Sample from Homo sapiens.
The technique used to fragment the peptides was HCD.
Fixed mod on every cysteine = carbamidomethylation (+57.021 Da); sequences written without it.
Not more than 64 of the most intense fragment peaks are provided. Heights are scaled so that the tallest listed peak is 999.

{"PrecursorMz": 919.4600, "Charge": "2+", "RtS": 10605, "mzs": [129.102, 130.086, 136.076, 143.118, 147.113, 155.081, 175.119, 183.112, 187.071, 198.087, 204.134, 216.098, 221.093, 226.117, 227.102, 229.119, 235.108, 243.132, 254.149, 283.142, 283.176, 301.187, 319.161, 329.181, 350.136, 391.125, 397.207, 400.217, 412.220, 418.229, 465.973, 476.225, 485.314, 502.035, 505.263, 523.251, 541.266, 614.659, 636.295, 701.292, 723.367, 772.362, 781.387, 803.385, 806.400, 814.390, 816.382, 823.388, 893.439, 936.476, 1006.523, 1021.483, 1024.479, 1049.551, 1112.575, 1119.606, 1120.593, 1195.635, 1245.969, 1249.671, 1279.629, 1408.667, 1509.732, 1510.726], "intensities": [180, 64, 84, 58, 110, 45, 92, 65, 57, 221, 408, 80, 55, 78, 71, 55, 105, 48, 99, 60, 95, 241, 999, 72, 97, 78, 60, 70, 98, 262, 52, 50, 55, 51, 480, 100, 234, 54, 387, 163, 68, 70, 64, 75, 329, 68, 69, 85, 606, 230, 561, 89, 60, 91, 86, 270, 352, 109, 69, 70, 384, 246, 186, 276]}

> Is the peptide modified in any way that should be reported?
The answer is yes: deamidation on N16.

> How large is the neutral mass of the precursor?
It comes to 1836.905 Da, via (m/z − 1.00728) × 2.

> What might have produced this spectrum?
GTGLTECILSGIMSVN[+0.9840]GK (prob. 0.90)

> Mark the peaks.
* 129.102 = y1-H2O
* 130.086 = y1-NH3
* 147.113 = y1
* 198.087 = b3-H2O
* 204.134 = y2
* 216.098 = b3
* 301.187 = a4
* 319.161 = y3
* 329.181 = b4
* 391.125 = int. TEC
* 400.217 = y4-H2O
* 412.220 = b5-H2O
* 418.229 = y4
* 505.263 = y5
* 541.266 = b6-H2O
* 636.295 = y6
* 701.292 = b7-H2O
* 803.385 = y15-NH3++
* 806.400 = y8
* 893.439 = y9
* 1006.523 = y10
* 1119.606 = y11
* 1279.629 = y12
* 1408.667 = y13
* 1509.732 = y14
* 1510.726 = y14 M+1

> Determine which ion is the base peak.
The m/z 319.161 peak is y3, meaning the last 3 residues (NGK), charge 1+.

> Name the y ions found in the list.
y1, y2, y3, y4, y5, y6, y8, y9, y10, y11, y12, y13 and y14.